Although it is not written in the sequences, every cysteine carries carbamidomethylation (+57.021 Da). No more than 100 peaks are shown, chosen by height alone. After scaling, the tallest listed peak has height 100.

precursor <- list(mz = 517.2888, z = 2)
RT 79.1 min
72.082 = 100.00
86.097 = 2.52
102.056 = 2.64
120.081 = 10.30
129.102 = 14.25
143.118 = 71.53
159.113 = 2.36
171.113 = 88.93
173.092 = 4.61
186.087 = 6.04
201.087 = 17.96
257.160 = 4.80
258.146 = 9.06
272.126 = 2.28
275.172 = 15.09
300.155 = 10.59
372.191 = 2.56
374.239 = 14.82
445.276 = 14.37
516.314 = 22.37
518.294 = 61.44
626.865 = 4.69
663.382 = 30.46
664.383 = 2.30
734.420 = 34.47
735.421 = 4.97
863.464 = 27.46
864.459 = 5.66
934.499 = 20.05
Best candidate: VAEAFAAVQK
Est. probability: 0.99
PTMs: none
Molecular formula: C47H76N12O14
Precursor mass error: +2.6 ppm
Share of listed intensity explained: 82%
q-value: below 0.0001
Measured neutral mass: 1032.563 Da
What each peak is:
- y2, 275.17
- y3, 374.24
- y4, 445.28
- y6, 663.38
- y7, 734.42
- y8, 863.46
- y9, 934.50
- b2, 171.11
- b3, 300.16
- y1-18, 129.10
- y2-18, 257.16
- y2-17, 258.15
- a2, 143.12
- internal AE-28, 173.09
- internal AE, 201.09
- internal AEA, 272.13
- imm(V), 72.08
- imm(E), 102.06
- imm(F), 120.08
- y6 iso1, 664.38
- y7 iso1, 735.42

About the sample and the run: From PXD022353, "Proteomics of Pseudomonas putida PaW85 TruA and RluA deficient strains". The biological source of the sample is Pseudomonas putida KT2440. Experimental condition: strain: PaW85 (KT2440 isogenic); material: whole cells; genotype: rluA deletion; medium: M9 glucose + casamino acids; time: mid-log phase. Enzyme: trypsin. The data come from LTQ Orbitrap XL.